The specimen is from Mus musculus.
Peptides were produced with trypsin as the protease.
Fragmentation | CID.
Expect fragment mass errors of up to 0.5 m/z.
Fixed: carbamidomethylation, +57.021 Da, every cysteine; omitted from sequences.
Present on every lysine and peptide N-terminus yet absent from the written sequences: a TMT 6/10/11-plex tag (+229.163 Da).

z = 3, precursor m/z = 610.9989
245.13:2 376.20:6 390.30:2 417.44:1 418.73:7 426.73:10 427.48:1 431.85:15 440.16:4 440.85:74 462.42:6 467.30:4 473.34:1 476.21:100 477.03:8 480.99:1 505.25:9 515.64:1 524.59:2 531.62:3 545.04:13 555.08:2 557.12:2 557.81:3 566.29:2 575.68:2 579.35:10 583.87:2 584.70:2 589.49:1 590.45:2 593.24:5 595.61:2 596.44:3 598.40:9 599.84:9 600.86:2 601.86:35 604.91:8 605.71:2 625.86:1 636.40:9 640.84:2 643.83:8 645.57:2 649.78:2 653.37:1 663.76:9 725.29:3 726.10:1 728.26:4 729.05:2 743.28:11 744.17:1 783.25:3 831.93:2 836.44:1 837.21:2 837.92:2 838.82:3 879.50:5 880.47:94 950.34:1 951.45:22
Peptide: SVEPTHAPFMEK - 0.99
Mods: only the fixed ones | Elemental formula: C77[13C]8H133N17[15N]2O23S | Calculated mass: 1829.9752 Da | Precursor error: -0.2 ppm | Cleavages seen: 8 of 11 | Protein match: Microtubule-actin cross-linking factor 1, isoforms 6/7 (Macf1, Q69ZZ9) | Location: 2865-2876 | Species: Mus musculus | Residues the ladder does not order: S1-E3, P4-T5
Peak assignments: y1 (376.20), y2 (505.25), y3 (636.40), y4 (783.25), y5 (880.47), y7(2+) (545.04), y9(2+) (643.83), b5 (743.28), b6(2+) (440.85), b9(2+) (598.40), b10(2+) (663.76), b11(2+) (728.26), b5-H2O (725.29), b6-H2O(2+) (431.85), y6(2+) or b7(2+) (476.21), y6 or b7 (951.45), prec-H2O(3+) (604.91), b5-H2O iso1 (726.10), b5 iso1 (744.17)